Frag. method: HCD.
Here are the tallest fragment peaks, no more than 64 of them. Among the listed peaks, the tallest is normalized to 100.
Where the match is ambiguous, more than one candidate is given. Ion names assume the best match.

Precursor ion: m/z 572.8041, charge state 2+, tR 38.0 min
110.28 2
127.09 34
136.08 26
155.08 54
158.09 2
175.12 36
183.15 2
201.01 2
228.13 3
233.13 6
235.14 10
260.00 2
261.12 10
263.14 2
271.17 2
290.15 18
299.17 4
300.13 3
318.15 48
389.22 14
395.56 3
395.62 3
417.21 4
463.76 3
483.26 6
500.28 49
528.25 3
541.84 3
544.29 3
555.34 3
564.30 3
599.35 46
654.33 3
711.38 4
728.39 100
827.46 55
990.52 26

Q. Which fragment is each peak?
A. 175.12: y1 | 290.15: y2 | 500.28: y4 | 599.35: y5 | 728.39: y6 | 827.46: y7 | 990.52: y8 | 544.29: y9^2 | 155.08: b2 | 318.15: b3 | 417.21: b4 | 158.09: y1-NH3 | 483.26: y4-NH3 | 300.13: b3-H2O | 528.25: b5-H2O | 127.09: a2 | 389.22: a4 | 564.30: p-NH3^2 | 233.13: internal-PY-CO | 235.14: internal-YV-CO | 261.12: internal-PY | 263.14: internal-YV | 136.08: imm Y

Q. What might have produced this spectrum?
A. GPYVEVPLDR [0.99]

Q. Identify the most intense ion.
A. m/z 728.39 is labelled y6, which refers to the last 6 residues (EVPLDR), charge 1+.